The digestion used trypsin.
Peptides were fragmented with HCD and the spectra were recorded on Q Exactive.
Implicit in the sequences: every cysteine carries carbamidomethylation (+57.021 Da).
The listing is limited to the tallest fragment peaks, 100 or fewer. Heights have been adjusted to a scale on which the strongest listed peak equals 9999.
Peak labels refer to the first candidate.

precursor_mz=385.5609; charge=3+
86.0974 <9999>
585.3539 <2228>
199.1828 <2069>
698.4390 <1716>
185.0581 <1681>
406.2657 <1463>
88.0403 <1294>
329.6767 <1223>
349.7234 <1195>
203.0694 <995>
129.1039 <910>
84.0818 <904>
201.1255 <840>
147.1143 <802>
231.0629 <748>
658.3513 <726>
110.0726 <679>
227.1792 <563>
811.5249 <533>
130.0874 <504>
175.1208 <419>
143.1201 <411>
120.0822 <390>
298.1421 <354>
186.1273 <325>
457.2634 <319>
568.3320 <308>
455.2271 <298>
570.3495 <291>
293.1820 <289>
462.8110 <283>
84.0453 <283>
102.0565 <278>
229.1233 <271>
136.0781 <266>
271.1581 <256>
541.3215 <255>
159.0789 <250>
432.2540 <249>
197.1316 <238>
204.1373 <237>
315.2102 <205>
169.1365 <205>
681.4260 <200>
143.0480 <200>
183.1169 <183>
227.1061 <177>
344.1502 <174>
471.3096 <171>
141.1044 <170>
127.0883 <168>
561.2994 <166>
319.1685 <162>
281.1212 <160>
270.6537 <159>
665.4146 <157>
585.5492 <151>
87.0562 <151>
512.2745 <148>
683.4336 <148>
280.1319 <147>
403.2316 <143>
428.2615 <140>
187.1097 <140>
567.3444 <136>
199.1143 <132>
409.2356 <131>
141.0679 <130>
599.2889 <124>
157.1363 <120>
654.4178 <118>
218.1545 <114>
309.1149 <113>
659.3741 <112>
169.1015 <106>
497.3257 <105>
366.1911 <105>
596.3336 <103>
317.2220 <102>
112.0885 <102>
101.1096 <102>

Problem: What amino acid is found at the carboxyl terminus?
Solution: Lysine [K].

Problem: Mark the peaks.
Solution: 147.1143 y1+ +K | 218.1545 y2+ +A | 315.2102 y3+ +P | 471.3096 y4+ +R | 585.3539 y5+ +N | 293.1820 y5++ | 698.4390 y6+ +I | 349.7234 y6++ | 811.5249 y7+ +L | 406.2657 y7++ | 462.8110 y8++ +I | 231.0629 b2+ +DD | 344.1502 b3+ +I | 129.1039 y1-H2O+ | 130.0874 y1-NH3+ | 201.1255 y2-NH3+ | 568.3320 y5-NH3+ | 88.0403 a1+ | 203.0694 a2+ | 199.1828 internal IL-CO | 227.1792 internal IL | 229.1233 internal DI | 497.3257 internal LINR | 84.0818 imm K-NH3 | 86.0974 imm L/I | 87.0562 imm N | 101.1096 imm K | 112.0885 imm R-NH3

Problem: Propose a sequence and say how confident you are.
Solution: DDILINRPAK (99%)